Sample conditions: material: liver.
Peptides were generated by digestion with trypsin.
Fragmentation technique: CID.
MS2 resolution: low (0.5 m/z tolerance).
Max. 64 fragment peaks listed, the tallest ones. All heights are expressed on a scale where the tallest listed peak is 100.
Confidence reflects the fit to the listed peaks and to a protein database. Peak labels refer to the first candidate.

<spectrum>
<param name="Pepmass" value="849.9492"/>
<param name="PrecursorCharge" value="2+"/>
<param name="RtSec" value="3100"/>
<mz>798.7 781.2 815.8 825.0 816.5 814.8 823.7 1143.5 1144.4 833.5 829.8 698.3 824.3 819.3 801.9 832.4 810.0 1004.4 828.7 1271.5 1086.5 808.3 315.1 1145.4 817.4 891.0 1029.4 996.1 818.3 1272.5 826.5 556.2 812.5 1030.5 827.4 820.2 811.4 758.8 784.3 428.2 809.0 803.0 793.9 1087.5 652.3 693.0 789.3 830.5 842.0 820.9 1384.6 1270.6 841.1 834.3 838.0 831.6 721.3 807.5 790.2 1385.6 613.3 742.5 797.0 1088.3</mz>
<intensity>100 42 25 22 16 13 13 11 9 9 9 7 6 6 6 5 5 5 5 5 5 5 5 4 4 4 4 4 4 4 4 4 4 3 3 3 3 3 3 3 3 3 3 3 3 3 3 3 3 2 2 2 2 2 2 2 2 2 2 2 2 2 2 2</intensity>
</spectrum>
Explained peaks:
1029.4 y9
1086.5 y10
1143.5 y11
1271.5 y12
1384.6 y13
315.1 b3
428.2 b4
556.2 b5
613.3 b6
698.3 y6-H2O
652.3 b7-H2O
1087.5 y10+i
1144.4 y11+i
1272.5 y12+i
1385.6 y13+i
Proposed peptide: [Carbamidomethyl]-TGVLQGGPESEVEIVK
Assignment confidence: 0.40
Runners-up: other (0.60)
Neutral mass: 1697.884 Da